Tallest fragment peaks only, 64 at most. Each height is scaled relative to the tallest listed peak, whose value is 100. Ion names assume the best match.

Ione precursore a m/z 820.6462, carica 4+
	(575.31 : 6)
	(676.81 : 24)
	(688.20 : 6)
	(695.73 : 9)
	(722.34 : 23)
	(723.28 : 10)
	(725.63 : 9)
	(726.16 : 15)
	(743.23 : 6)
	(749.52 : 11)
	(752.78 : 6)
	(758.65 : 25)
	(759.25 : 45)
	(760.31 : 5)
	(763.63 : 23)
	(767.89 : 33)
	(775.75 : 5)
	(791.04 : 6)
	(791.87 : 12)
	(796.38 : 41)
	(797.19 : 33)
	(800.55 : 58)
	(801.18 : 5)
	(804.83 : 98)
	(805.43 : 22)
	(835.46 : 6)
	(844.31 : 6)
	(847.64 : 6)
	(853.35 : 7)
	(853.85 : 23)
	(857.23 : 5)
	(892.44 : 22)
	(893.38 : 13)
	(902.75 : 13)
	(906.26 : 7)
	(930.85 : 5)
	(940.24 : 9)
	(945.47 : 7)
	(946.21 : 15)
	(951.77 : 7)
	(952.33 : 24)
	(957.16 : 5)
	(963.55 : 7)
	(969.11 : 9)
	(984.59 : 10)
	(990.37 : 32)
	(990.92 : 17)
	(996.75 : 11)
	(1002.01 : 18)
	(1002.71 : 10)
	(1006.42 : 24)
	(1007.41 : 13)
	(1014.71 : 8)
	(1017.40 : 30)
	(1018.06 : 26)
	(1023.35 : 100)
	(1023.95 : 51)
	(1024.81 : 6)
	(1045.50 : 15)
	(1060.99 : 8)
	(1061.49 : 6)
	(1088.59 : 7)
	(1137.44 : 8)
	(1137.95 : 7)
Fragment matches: 575.31 [y5]; 676.81 [b17^3]; 695.73 [b12^2]; 722.34 [y6]; 723.28 [y6 M+1]; 835.46 [y7]; 892.44 [y8]; 893.38 [y8 M+1]; 940.24 [b24^3]; 945.47 [y16^2]; 957.16 [b16^2]; 990.37 [y25^3]; 1006.42 [y9]; 1007.41 [y9 M+1]; 1014.71 [b17^2]; 1023.35 [y26^3]
Peptide call: VLVDHFGYTKDDKHEQDM[Oxidation]VNGIM[Oxidation]LSVEK (0.98)
Theoretical neutral mass: 3278.5588 Da
Share of listed intensity explained: 27%
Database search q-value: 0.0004
Source protein: Apolipoprotein B-100 (APOB, P04114)
Taxon: Homo sapiens
Order not shown by the fragments: V1-L2, D4-D12, K13-Q16, M18-V19, S25-K28

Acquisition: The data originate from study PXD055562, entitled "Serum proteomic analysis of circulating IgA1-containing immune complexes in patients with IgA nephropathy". The sample under study is from Homo sapiens. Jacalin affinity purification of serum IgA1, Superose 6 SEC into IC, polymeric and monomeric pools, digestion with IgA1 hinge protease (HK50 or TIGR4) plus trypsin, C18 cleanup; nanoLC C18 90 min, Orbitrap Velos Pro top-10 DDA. Protease used: trypsin. Mass spectrometer: LTQ Orbitrap Velos. MS2 resolution: low (0.5 m/z tolerance).